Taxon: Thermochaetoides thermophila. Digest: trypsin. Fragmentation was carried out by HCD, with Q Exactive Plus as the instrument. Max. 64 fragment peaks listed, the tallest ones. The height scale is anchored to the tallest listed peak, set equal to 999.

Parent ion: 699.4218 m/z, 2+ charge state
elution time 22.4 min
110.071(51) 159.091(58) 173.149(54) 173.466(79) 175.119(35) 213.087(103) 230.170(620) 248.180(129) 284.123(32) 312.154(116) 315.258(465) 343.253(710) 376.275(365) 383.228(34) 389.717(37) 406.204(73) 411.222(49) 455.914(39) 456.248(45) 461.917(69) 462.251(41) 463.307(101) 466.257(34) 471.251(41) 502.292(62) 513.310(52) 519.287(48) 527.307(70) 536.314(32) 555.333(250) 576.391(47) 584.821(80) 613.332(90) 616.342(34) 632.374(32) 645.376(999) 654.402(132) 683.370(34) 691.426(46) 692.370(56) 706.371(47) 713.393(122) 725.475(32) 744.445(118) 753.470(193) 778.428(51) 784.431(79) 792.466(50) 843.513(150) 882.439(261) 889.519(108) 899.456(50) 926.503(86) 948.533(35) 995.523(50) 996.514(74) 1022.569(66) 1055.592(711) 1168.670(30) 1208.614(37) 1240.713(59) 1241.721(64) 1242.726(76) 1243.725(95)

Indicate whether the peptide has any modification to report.
Yes, report a TMT 6/10/11-plex tag on the N-terminus and a TMT 6/10/11-plex tag on K9.

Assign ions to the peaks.
| m/z | ion |
|---|---|
| 376.275 | y1 |
| 645.376 | y4 |
| 744.445 | y5 |
| 843.513 | y6 |
| 1055.592 | y8 |
| 343.253 | b1 |
| 555.333 | b3 |
| 654.402 | b4 |
| 753.470 | b5 |
| 1022.569 | b8 |
| 315.258 | a1 |
| 725.475 | a5 |
| 213.087 | PD internal |
| 312.154 | PDV internal |
| 411.222 | PDVV internal |
| 230.170 | whole tag |

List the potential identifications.
- [TMT6plex]-IPDVVPGDK[TMT6plex]: 0.99

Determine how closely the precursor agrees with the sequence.
Taking 699.4239 as the calculated m/z, the error equals -2.9 ppm.

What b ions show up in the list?
b1, b3, b4, b5 and b8.

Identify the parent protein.
GH16 domain-containing protein (CTHT_0023010, G0S4P0, Chaetomium thermophilum), residues 380 to 388.

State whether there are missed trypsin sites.
No, none.